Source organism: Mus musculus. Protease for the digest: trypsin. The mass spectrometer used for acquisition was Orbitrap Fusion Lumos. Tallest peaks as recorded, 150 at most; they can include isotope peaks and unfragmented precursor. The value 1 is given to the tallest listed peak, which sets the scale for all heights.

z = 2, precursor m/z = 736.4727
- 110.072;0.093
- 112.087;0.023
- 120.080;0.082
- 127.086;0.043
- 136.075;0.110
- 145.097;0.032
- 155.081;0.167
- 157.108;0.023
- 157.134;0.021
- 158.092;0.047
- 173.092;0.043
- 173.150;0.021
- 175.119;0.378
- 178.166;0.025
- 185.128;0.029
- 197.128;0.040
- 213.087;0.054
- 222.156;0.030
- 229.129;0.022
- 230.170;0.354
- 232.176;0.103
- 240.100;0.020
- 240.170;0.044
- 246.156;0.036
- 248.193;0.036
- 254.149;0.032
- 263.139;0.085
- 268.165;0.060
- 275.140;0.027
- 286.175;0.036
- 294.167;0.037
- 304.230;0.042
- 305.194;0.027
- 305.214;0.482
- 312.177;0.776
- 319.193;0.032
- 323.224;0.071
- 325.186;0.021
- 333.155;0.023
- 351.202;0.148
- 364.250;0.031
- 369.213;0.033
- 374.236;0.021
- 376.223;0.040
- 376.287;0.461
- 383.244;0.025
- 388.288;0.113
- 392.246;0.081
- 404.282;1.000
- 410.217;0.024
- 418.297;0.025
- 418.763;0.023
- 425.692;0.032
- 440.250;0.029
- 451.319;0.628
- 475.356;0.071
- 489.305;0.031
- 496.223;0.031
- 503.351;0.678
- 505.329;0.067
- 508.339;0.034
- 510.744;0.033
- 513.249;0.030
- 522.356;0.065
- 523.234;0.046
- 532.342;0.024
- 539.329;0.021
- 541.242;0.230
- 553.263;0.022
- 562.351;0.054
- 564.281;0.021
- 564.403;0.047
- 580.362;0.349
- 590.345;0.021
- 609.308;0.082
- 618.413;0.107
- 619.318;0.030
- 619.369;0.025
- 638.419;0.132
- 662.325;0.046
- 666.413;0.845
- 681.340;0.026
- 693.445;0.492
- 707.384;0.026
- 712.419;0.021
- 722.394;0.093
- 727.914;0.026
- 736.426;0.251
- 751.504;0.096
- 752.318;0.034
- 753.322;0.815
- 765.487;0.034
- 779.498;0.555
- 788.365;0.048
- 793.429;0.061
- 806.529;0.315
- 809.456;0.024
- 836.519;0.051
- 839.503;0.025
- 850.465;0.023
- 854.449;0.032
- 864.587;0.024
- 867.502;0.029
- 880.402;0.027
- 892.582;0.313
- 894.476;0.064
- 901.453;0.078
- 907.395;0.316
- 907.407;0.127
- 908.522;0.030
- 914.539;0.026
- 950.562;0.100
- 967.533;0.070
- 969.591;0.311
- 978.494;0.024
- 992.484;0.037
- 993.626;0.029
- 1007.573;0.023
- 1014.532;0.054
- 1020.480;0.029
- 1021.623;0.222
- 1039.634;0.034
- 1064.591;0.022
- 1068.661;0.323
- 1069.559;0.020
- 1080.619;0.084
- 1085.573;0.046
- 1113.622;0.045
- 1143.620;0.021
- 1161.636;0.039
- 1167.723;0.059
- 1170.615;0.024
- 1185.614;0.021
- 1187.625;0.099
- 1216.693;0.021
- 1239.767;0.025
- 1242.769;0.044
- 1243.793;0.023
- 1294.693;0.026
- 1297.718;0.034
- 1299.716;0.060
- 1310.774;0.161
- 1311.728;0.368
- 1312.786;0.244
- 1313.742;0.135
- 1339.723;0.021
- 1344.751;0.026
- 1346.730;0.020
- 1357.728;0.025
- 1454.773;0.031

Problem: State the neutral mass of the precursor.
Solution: Result 1470.931 Da; calc: (m/z − 1.00728) × 2.

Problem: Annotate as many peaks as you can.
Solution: y1 451.319; y2 580.362; y3 693.445; y4 806.529; y5 969.591; y6 1068.661; b1 404.282; b2 503.351; b3 666.413; b4 779.498; b5 892.582; b6 1021.623; y2-H2O 562.351; a1 376.287; a2 475.356; a3 638.419; a4 751.504; a5 864.587; a6 993.626; internal-VY 263.139; internal-VYI 376.223; internal-VYIL 489.305; Imm-Y 136.075; cleaved tag 305.214

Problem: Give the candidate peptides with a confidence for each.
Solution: (tmtpro)-VVYILEK(tmtpro)
P(correct): 99%
Lower-ranked matches: none

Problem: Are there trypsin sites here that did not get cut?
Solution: Missed cleavages: none.

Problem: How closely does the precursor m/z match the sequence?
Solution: A theoretical m/z of 736.4726 puts the error at +0.1 ppm.

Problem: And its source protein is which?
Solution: DIS3-like exonuclease 2 (Dis3l2, Q8CI75), residues 233 to 239.